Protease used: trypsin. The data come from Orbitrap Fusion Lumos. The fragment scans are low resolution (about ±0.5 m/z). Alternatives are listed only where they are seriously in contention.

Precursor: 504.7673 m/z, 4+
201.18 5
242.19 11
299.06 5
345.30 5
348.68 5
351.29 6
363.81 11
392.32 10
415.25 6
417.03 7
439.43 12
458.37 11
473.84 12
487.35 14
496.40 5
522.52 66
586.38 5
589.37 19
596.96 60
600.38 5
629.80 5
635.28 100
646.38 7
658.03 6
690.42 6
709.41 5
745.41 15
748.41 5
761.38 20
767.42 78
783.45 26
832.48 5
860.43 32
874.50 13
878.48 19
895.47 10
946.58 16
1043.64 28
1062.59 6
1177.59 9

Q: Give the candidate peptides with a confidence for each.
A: IDGFRVDAVPYGHMLVAR, probability 99%

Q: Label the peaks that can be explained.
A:
| m/z | ion |
|---|---|
| 345.30 | y_3 |
| 458.37 | y_4 |
| 363.81 | y_6++ |
| 783.45 | y_7 |
| 392.32 | y_7++ |
| 946.58 | y_8 |
| 473.84 | y_8++ |
| 1043.64 | y_9 |
| 522.52 | y_9++ |
| 348.68 | y_9+++ |
| 596.96 | y_16+++ |
| 635.28 | y_17+++ |
| 874.50 | b_8 |
| 487.35 | b_9++ |
| 709.41 | y_6-NH3 |
| 415.25 | b_4-H2O |
| 201.18 | a_2 |
| 589.37 | y_5 or b_5 |

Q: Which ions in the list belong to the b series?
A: b8 and b9.